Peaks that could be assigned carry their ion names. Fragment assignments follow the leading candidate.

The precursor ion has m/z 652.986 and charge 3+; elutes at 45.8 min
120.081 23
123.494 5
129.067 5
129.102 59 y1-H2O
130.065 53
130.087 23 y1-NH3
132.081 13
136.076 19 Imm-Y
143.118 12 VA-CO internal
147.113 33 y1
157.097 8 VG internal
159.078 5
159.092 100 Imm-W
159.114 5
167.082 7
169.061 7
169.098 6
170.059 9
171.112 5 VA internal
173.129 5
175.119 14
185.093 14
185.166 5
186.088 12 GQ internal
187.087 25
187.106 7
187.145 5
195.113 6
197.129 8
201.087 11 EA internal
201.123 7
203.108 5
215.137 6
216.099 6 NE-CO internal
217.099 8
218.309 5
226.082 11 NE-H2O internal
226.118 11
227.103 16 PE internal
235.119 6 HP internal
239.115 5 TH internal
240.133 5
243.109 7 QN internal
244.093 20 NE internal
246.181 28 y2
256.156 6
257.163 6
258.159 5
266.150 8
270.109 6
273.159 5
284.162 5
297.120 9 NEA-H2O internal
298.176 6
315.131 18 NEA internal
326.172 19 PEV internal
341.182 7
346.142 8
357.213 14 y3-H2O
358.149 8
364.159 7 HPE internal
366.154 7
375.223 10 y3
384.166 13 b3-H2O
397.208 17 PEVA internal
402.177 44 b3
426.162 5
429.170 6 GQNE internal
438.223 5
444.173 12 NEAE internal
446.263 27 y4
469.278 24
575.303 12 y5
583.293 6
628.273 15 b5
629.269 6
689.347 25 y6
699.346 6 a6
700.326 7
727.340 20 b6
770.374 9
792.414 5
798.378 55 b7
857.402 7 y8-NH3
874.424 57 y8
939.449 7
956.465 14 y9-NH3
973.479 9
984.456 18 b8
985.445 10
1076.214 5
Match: YTHPEVAWVGQNEAEVK (0.99)
Intensity explained: 64%; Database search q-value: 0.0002; Neutral mass: 1955.936 Da; Specificity: one end was not made by the enzyme; Stretches of unproven order: Y1-H3, P4-E5, G10-Q11

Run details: The sample: material: conidial surface peptides (trypsin shaving); medium: potato dextrose agar. The digest was prepared with trypsin. Instrument = Q Exactive HF.